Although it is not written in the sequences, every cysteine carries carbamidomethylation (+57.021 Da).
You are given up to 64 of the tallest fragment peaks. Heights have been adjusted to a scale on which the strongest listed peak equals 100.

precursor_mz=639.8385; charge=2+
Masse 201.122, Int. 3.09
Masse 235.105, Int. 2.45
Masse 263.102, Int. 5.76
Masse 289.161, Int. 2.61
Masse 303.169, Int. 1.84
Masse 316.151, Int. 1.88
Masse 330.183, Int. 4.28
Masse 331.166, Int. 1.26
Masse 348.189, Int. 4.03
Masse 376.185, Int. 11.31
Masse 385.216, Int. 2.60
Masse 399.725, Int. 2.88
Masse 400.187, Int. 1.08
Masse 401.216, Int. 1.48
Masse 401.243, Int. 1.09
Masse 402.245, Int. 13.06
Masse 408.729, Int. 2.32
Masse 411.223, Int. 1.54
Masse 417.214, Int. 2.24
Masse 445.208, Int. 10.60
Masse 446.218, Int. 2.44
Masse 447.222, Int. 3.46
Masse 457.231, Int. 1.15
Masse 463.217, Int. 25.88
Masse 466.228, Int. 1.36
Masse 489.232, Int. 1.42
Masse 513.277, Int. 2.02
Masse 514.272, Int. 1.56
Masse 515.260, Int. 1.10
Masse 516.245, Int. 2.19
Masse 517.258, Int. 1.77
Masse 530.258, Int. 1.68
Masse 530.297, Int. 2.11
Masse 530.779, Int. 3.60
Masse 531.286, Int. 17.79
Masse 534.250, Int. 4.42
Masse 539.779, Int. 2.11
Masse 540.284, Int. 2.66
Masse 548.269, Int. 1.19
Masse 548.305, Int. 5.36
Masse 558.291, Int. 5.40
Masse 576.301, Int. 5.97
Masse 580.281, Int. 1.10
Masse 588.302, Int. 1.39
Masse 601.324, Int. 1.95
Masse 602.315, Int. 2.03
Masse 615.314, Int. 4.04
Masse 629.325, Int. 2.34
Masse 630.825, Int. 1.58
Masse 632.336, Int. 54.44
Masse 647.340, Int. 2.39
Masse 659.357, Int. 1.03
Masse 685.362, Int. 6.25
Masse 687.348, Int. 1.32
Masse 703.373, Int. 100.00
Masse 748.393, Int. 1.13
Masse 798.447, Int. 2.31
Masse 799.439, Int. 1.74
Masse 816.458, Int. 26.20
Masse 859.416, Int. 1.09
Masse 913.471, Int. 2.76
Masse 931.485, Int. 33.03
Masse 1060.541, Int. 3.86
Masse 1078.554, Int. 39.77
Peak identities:
mz,ion
632.336,y5+
703.373,y6+
816.458,y7+
408.729,y7++
316.151,b3+
463.217,b4+
576.301,b5+
647.340,b6+
685.362,y6-H2O+
798.447,y7-H2O+
399.725,y7-H2O++
517.258,y9-NH3++
445.208,b4-H2O+
558.291,b5-H2O+
629.325,b6-H2O+
201.122,a2+
630.825,precursor-H2O++
Leading candidate: EVSFLALDEQK
Assignment confidence: 0.75
Lower-ranked matches: another sequence or form, probability 0.25

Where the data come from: Material from Homo sapiens was analysed. Sample details: strain: FreeStyle 293-F; material: cells; treatment: biotinylated GCGR agonist; dose: 1 µM; time: 10 min. The enzyme used for digestion was trypsin.